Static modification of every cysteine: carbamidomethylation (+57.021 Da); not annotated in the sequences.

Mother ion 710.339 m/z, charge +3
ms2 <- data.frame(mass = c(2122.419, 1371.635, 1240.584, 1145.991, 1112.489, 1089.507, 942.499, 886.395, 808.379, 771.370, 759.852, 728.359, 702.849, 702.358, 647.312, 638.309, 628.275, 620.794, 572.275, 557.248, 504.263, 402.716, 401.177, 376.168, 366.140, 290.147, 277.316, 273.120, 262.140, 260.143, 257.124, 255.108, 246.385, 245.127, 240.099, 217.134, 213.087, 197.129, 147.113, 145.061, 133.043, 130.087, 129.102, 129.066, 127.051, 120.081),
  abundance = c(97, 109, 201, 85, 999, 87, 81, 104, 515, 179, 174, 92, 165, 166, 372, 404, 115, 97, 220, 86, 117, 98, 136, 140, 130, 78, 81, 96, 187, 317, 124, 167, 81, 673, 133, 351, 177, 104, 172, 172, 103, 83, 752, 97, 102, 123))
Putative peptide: GSQQLPFMKPEDAQYFDK, 99%
Modifications: none
Calculated mass: 2127.9935 Da
Matched intensity: 65%
Backbone bonds with an ion: 13 of 17
Assignments:
  120.08 F immonium
  127.05 b2-H2O
  129.10 y1-H2O
  130.09 y1-NH3
  145.06 b2
  147.11 y1
  245.13 a3
  255.11 b3-H2O
  257.12 internal QQ
  260.14 internal MK
  262.14 y2
  273.12 b3
  376.17 internal PFM
  401.18 b4
  504.26 internal PFMK
  572.28 y4
  620.79 y10^2+
  759.85 y12^2+
  771.37 y6
  808.38 y13^2+
  886.40 y7
  1112.49 y9
  1240.58 y10
  1371.64 y11

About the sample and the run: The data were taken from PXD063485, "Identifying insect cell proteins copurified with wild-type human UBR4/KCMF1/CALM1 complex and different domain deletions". The material is from Trichoplusia ni. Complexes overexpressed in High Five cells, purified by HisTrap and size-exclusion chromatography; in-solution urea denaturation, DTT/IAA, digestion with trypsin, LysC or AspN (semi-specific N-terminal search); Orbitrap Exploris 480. The sample: strain: High Five cells; material: purified recombinant human UBR4/KCMF1/CALM1 complex with copurified insect proteins; extract: HisTrap affinity and size-exclusion purification. Enzymatic digestion was performed using trypsin. Measured on Orbitrap Exploris 480 (HCD).